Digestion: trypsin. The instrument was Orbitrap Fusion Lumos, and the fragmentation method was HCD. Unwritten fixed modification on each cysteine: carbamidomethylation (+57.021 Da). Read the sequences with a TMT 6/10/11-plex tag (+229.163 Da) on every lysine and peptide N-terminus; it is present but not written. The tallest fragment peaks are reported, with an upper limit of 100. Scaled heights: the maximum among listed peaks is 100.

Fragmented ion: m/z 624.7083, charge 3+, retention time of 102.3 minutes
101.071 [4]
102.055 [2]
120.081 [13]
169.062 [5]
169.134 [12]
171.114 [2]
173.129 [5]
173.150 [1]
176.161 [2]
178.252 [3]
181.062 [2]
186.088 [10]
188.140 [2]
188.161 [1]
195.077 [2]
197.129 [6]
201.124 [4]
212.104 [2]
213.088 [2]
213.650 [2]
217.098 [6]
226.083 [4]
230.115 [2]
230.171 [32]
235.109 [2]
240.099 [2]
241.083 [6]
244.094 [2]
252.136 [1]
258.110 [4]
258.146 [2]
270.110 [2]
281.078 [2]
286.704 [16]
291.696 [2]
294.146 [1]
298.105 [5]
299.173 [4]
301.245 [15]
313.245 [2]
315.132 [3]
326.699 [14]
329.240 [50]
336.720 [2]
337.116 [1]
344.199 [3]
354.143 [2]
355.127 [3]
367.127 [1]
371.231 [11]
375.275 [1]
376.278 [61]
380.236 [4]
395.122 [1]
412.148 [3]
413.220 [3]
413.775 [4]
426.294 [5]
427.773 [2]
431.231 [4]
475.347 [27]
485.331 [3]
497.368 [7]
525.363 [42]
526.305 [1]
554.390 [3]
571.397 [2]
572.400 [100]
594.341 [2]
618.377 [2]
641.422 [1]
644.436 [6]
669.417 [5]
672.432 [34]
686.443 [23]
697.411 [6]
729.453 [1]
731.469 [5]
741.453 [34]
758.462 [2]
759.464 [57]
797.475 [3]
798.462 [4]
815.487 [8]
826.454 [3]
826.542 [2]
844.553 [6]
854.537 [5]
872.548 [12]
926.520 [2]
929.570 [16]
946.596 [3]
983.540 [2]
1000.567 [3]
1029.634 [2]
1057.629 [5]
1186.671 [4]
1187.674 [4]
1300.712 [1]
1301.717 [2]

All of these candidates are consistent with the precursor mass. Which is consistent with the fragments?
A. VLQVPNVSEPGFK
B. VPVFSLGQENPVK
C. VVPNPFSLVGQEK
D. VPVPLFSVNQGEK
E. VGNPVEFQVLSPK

VPVFSLGQENPVK (B).

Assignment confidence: secure
Interpreted peaks: 101.071 is Imm-Q, 102.055 is Imm-E, 120.081 is Imm-F, 169.134 is internal-PV-CO, 171.114 is internal-LG, 173.129 is internal-SL-CO, 186.088 is internal-GQ, 197.129 is internal-PV, 201.124 is internal-SL, 212.104 is internal-NP, 217.098 is internal-FS-H2O, 226.083 is internal-EN-H2O, 230.115 is internal-QE-CO, 230.171 is cleaved tag, 235.109 is internal-FS, 240.099 is internal-QE-H2O, 244.094 is internal-EN, 258.110 is internal-QE, 258.146 is internal-SLG, 286.704 is y3++, 299.173 is internal-LGQ, 301.245 is a1, 315.132 is internal-GQE, 329.240 is b1, 344.199 is internal-PVF, 376.278 is y1, 426.294 is b2, 431.231 is internal-PVFS, 475.347 is y2, 497.368 is a3, 525.363 is b3, 554.390 is y3-H2O, 572.400 is y3, 644.436 is a4, 669.417 is y4-NH3, 672.432 is b4, 686.443 is y4, 731.469 is a5, 741.453 is b5-H2O, 759.464 is b5, 797.475 is y5-H2O, 798.462 is y5-NH3, 815.487 is y5, 844.553 is a6, 854.537 is b6-H2O, 872.548 is b6, 926.520 is y6-NH3, 929.570 is b7, 983.540 is y7-NH3, 1000.567 is y7, 1029.634 is a8, 1057.629 is b8, 1186.671 is b9, 1187.674 is b9 iso1, 1300.712 is b10, 1301.717 is b10 iso1